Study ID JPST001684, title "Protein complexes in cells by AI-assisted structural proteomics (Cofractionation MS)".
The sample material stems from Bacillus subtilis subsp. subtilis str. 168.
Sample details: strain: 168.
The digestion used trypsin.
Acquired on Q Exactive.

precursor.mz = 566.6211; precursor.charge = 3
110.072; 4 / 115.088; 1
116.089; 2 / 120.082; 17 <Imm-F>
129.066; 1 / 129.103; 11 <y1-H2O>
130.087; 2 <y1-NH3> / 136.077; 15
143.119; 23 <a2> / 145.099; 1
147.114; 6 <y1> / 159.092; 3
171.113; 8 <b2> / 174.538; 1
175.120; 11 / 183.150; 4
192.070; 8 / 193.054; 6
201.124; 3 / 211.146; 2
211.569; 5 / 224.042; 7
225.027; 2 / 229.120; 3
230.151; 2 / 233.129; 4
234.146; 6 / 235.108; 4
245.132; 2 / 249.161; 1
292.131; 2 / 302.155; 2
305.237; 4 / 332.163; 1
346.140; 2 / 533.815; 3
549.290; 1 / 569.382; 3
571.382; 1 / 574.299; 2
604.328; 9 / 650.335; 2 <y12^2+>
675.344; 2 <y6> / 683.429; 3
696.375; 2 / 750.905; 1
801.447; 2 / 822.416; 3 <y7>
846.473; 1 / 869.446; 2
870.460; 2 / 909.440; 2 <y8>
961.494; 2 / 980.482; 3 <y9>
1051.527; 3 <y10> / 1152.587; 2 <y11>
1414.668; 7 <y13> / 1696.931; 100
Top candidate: GLLDFTAASFAGREDK (confidence 99%)
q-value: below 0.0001
Taxon: Bacillus subtilis
Observed mass: 1696.841 Da